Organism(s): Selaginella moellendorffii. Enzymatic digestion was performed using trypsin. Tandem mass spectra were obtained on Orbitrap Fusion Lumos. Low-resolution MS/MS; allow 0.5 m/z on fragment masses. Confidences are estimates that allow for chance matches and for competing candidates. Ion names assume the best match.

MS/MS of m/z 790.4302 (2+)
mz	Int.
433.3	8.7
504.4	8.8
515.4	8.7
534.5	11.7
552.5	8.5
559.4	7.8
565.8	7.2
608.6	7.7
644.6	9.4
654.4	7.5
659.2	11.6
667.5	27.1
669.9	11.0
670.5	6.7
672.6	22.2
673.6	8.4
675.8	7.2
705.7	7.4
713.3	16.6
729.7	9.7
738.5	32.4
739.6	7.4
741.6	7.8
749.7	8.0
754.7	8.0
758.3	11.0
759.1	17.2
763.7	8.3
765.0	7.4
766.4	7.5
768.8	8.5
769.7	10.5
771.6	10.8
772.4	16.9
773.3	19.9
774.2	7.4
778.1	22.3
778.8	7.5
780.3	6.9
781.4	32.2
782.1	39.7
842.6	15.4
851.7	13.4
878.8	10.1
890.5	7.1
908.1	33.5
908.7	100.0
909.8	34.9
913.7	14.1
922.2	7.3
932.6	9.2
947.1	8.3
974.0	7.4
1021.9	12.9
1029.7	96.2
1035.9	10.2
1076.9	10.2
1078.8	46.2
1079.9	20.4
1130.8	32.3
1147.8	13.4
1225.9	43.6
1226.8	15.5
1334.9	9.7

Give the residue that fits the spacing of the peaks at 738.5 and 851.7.
A residue mass of 113.1, that of leucine or isoleucine (L/I), matches the observed gap of 113.2.

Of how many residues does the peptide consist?
16 residues.

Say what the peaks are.
433.3 y4+; 504.4 y5+ +A; 667.5 y6+ +Y; 738.5 y7+ +A; 851.7 y8+ +L; 908.7 y9+ +G; 1021.9 y10+ +L; 1078.8 y11+ +G; 1225.9 y12+ +M[Oxidation]; 705.7 y14++ +AI; 559.4 b6+; 672.6 b7+ +L; 729.7 b8+ +G; 842.6 b9+ +L; 913.7 b10+ +A; 1076.9 b11+ +Y; 1147.8 b12+ +A; 654.4 b7-H2O+; 644.6 a7+; 781.4 precursor-H2O++; 673.6 b7+ iso1; 739.6 y7+ iso1; 909.8 y9+ iso1; 1079.9 y11+ iso1; 1226.8 y12+ iso1

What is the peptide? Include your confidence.
IGAIM[Oxidation]GLGLAYAGTQK, probability 0.99

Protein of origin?
26S proteasome non-ATPase regulatory subunit 2 homolog (SELMODRAFT_228162, D8RPE1), residues 478 to 493; number of other genes with the same peptide: 1.

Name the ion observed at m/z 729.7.
What appears at m/z 729.7 is b8+, namely the first 8 residues (IGAIMGLG), charge 1+.

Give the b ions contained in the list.
b6, b7, b8, b9, b10, b11 and b12.